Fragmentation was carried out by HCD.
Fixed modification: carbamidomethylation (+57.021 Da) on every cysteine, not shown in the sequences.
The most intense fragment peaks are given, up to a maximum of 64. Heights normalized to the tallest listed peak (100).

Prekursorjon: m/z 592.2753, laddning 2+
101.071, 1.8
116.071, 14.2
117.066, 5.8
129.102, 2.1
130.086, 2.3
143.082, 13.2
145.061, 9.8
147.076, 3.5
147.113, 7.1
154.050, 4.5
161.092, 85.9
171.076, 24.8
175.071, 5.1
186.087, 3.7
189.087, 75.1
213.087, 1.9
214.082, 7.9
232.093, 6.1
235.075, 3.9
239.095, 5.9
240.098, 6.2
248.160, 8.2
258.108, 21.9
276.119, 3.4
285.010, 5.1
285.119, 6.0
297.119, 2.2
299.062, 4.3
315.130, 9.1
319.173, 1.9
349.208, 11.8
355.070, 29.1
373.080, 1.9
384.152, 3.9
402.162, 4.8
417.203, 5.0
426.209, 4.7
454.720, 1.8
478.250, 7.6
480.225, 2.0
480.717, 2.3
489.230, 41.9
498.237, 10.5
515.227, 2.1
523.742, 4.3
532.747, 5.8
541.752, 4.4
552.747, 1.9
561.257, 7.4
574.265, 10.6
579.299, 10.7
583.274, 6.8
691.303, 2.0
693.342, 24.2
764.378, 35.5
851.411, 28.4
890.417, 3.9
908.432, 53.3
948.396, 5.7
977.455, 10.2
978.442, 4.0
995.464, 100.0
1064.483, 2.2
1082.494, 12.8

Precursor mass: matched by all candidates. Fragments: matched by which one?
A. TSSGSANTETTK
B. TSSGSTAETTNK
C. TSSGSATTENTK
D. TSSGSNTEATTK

A; TSSGSANTETTK.

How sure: 99%
Ions assigned: 117.07 = int(SG-CO), 129.10 = y1-H2O, 130.09 = y1-NH3, 145.06 = int(SG), 147.08 = int(SS-CO), 147.11 = y1, 161.09 = a2, 171.08 = b2-H2O, 175.07 = int(SS), 186.09 = int(AN), 189.09 = b2, 214.08 = int(SSG-H2O), 232.09 = int(SSG), 248.16 = y2, 258.11 = b3-H2O, 276.12 = b3, 315.13 = b4-H2O, 349.21 = y3, 402.16 = b5-H2O, 417.20 = y8-H2O^2, 426.21 = y8^2, 454.72 = y9^2, 478.25 = y4, 489.23 = y10-H2O^2, 498.24 = y10^2, 532.75 = y11-H2O^2, 541.75 = y11^2, 579.30 = y5, 583.27 = p-H2O^2, 693.34 = y6, 764.38 = y7, 851.41 = y8, 890.42 = y9-H2O, 908.43 = y9, 977.46 = y10-H2O, 978.44 = y10-NH3, 995.46 = y10, 1064.48 = y11-H2O, 1082.49 = y11